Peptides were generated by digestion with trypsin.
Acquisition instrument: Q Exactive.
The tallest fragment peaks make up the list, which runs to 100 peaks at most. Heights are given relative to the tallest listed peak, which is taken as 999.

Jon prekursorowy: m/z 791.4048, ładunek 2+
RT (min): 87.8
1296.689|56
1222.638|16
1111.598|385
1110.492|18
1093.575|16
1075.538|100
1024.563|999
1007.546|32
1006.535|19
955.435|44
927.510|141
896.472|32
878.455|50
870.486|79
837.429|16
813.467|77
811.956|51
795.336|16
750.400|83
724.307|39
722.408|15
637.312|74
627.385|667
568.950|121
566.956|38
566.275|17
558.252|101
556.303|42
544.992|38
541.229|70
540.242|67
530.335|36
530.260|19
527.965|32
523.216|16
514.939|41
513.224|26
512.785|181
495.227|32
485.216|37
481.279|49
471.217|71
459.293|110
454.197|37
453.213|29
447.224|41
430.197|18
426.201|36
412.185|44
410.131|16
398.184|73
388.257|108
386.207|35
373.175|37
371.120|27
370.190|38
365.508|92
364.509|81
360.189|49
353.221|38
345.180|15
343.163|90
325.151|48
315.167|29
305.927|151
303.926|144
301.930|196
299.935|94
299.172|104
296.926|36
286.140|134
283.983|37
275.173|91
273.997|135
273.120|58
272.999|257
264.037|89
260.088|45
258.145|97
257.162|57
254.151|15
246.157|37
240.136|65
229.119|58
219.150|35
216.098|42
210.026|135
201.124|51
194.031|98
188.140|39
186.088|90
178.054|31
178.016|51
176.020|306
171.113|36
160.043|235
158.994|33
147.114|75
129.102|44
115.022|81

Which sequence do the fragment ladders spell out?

At charge 2+, a precursor m/z of 791.4048 gives a neutral mass of 1580.795 Da.

y series, C-terminal end first, starting from the mass of water plus a proton (19.018):
y1 147.114: +128.096 = K
y2 275.173: +128.059 = Q
y3 388.257: +113.084 = L/I
y4 459.293: +71.036 = A
y5 530.335: +71.042 = A
y6 627.385: +97.050 = P
y7 813.467: +186.082 = W
y8 870.486: +57.019 = G
y9 927.510: +57.024 = G
y10 1024.563: +97.053 = P
y11 1111.598: +87.035 = S
y13 1296.689: +185.091 = a gap that fits A + N, or G + Q (order open)
Mass difference, last y ion to MH+: 285.11 = residues left unassigned

b series (read from the N-terminus; start 1.007, a proton):
b 286.140: +285.133 = a gap that fits E + R, or V + W (order open)
b 343.163: +57.023 = G
b 471.217: +128.054 = Q
b 558.252: +87.035 = S
b 955.435: +397.183 = residues left unassigned

From these steps alone: <gap 285.133>GQSPGGWPAALQK. Leu and Ile weigh the same, so both are written L.

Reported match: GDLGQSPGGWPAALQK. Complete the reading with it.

The gap of 285.133 is GDL, calculated 285.132.
The peptide's calculated mass is 1580.795 Da.

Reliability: 99%
Peak identities: 129.102: y1-H2O | 147.114: y1 | 171.113: int. LG | 186.088: int. GQ | 201.124: int. DL-CO | 216.098: int. QS | 229.119: int. DL | 240.136: int. PAA | 257.162: y2-H2O | 258.145: a3 | 273.120: int. GQS | 275.173: y2 | 286.140: b3 | 299.172: int. LGQ | 315.167: a4 | 325.151: b4-H2O | 343.163: b4 | 353.221: int. PAAL | 386.207: int. LGQS | 388.257: y3 | 398.184: int. PGGW | 453.213: b5-H2O | 454.197: b5-NH3 | 459.293: y4 | 471.217: b5 | 481.279: int. PAALQ | 512.785: y10 2+ | 530.260: a6 | 530.335: y5 | 540.242: b6-H2O | 541.229: b6-NH3 | 556.303: y11 2+ | 558.252: b6 | 566.275: int. PGGWPA | 627.385: y6 | 813.467: y7 | 870.486: y8 | 927.510: y9 | 955.435: b10 | 1007.546: y10-NH3 | 1024.563: y10 | 1093.575: y11-H2O | 1111.598: y11 | 1222.638: y12-NH3 | 1296.689: y13